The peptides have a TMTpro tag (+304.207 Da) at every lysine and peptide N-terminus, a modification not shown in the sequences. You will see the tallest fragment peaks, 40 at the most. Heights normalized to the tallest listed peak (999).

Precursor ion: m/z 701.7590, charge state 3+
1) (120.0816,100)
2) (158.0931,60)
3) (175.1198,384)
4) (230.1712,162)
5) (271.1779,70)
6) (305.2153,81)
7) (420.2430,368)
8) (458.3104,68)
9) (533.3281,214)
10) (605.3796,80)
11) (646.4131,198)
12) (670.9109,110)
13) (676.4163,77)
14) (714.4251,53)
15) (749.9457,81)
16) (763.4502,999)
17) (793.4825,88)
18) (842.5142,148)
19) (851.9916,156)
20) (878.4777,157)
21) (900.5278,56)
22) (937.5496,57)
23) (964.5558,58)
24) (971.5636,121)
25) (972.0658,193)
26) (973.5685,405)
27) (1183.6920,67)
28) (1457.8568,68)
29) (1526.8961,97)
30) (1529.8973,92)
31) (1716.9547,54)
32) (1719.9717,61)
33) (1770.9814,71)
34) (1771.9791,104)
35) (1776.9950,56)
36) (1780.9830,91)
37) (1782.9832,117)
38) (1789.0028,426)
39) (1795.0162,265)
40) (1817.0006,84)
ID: DLLFKDSAFGLLR
Confidence: 99%
Alternative assignments: none close
PTMs: only the fixed ones
Share of listed intensity explained: 57%
Bond coverage: 11 of 12
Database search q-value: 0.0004
Source protein: Serotransferrin (Tf, Q921I1)
Protein positions: 311-323
Neutral mass: 2102.255 Da
Fragment assignments:
y7 763.4502
y1 175.1198
b1 420.2430
b2 533.3281
b3 646.4131
y8 878.4777
b10++ 851.9916
y12++ 842.5142
b6++ 670.9109
immonium F 120.0816
b4 793.4825
b8++ 749.9457
intact tag 305.2153
y5 605.3796
y6 676.4163
y2-NH3 271.1779
y4 458.3104
y10 1457.8568
y1-NH3 158.0931
b7++ 714.4251

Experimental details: Biological source: Mus musculus. Recorded for this sample: run type: fraction series; material: white adipose tissue; fraction: basic pH reverse phase fraction 12. Protease used: trypsin. Fragment spectra were generated by HCD and measured on Q Exactive HF.